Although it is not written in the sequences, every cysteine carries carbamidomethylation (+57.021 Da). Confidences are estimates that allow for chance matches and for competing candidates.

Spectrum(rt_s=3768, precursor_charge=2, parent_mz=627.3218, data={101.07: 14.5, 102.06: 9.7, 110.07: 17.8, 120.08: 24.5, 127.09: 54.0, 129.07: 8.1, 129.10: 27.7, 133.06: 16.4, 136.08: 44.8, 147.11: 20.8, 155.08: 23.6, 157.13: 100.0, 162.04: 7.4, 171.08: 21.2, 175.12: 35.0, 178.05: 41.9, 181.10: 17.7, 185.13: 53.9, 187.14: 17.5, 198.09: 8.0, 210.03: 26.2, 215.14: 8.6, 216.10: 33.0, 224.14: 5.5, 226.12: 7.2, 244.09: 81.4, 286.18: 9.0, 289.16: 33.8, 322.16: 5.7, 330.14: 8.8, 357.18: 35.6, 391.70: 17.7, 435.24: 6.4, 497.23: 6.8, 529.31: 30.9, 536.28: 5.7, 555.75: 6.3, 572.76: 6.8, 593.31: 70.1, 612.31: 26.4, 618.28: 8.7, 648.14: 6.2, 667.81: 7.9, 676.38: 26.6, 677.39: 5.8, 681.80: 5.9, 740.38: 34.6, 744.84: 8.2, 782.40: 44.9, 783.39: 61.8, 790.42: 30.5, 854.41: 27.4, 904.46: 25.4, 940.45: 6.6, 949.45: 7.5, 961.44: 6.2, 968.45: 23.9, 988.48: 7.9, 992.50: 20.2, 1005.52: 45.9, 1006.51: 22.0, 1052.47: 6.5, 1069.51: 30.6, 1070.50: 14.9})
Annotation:
175.12,y1 +R
322.16,y2 +M[Oxidation]
435.24,y3 +L
536.28,y4 +T
593.31,y5 +G
740.38,y6 +F
854.41,y7 +N
968.45,y8 +N
1069.51,y9 +T
185.13,b2 +AI
286.18,b3 +T
529.31,y5-64
676.38,y6-64
790.42,y7-64
1005.52,y9-64
497.23,b5-17
157.13,a2
330.14,TNN internal
120.08,imm. F
Plausible peptides:
- AITNNFGTLM[Oxidation]R (confidence 0.99)
Modifications: oxidation on M10
Formula: C53H88N16O17S
Monoisotopic mass: 1252.6234 Da
Precursor mass error: +4.5 ppm
Explained intensity: 39%
Backbone bonds with an ion: 9 of 10
Observed mass: 1252.629 Da

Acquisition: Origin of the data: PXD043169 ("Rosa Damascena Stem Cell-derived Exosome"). Biological source: Rosa x damascena. Proteins lysed in SDS buffer by boiling, quantified by BCA, 20 µg separated by 12% SDS-PAGE, gel sliced into molecular-weight fractions, reduced, alkylated, in-gel trypsin digested, peptides extracted; LC-MS/MS on Q Exactive. Sample conditions: material: stem cell-derived exosome; extract: SDS-PAGE in-gel tryptic digest. Proteins were cut into peptides with trypsin. Acquired on Q Exactive.